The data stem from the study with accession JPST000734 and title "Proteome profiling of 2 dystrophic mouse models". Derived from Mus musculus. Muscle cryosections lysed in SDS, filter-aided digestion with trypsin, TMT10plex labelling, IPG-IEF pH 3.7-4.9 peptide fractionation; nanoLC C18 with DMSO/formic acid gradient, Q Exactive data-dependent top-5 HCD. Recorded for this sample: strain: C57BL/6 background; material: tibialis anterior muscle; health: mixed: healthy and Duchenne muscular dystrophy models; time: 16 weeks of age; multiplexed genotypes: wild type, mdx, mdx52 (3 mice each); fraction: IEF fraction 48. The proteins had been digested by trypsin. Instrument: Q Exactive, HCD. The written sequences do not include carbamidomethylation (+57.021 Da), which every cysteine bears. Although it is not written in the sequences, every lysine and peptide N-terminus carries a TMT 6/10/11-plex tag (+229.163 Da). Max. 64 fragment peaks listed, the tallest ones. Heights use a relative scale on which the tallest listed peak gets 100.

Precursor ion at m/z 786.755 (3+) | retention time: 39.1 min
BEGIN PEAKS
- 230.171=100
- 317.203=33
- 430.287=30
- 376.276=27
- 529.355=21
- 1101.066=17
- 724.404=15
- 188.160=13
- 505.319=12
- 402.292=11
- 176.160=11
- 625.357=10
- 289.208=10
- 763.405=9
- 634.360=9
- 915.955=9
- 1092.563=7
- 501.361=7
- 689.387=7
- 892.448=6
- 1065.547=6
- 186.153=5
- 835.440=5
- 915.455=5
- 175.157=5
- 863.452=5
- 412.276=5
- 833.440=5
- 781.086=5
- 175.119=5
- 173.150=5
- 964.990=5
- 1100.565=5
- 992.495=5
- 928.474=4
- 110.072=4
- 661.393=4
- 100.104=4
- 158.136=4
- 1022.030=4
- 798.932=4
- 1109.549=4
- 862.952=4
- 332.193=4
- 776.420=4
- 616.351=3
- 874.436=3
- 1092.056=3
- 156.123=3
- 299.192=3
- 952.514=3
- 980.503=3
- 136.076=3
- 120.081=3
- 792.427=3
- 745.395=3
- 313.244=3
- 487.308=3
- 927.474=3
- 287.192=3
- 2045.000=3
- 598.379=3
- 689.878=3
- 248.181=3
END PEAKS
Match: SLVCSGFEKEEEEK
Match probability: 99%
Other candidates: none close
PTMs: only the fixed ones | Formula: C94[13C]12H171N20[15N]3O34S | Matched intensity: 71% | Cleavages seen: 13 of 13 | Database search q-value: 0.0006 | Species: Mus musculus | Neutral mass: 2357.243 Da | Residues the ladder does not order: none
Peak assignments: 120.08 (Imm-F); 230.17 (tag ion); 289.21 (a1); 317.20 (b1); 376.28 (y1); 402.29 (a2); 412.28 (b2-H2O); 430.29 (b2); 487.31 (y2-H2O); 501.36 (a3); 505.32 (y2); 529.36 (b3); 616.35 (y3-H2O); 625.36 (y6 2+); 634.36 (y3); 661.39 (a4); 689.39 (b4); 689.88 (y7 2+); 745.40 (y4-H2O); 763.41 (y4); 776.42 (b5); 781.09 (precursor-NH3 3+); 833.44 (b6); 835.44 (y10 2+); 862.95 (b11 2+); 863.45 (b11 2+ M+1); 874.44 (y5-H2O); 892.45 (y5); 915.46 (y11 2+); 915.96 (y11 2+ M+1); 927.47 (b12 2+); 952.51 (a7); 964.99 (y12 2+); 980.50 (b7); 1109.55 (b8)